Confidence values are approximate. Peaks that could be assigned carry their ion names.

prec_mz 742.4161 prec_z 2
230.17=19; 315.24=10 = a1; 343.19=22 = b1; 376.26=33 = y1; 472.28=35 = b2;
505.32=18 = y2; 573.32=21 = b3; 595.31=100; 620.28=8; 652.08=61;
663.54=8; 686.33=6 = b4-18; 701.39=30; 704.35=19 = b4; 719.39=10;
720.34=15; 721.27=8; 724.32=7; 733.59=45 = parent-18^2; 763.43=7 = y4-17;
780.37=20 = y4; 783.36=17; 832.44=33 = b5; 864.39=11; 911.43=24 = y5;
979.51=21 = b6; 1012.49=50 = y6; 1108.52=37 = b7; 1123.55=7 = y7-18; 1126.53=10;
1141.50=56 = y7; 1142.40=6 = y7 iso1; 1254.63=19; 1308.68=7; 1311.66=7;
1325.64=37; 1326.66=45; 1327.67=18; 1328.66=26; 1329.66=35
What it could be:
  [TMT6plex]-IETMQFEK[TMT6plex], probability 99%
Mods: a TMT 6/10/11-plex tag on the N-terminus and a TMT 6/10/11-plex tag on K8
Elemental formula: C61[13C]8H112N12[15N]2O19S
Mass error: +1.2 ppm
Matched intensity: 49%
Taxon: Homo sapiens
Observed mass: 1482.818 Da

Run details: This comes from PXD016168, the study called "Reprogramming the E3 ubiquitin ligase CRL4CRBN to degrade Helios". The sample was prepared from Homo sapiens. Conditions of this sample: run type: fraction series; strain: Jurkat; material: cells; health: T-cell acute lymphoblastic leukemia cell line; time: 4 hours; tmt channels: vehicle (DMSO) x3, ALV1 1 µM, ALV2 1 µM; fraction: 1. Protease for the digest: trypsin. Data were collected with CID fragmentation on Orbitrap Fusion Lumos. MS2 resolution: low (0.5 m/z tolerance).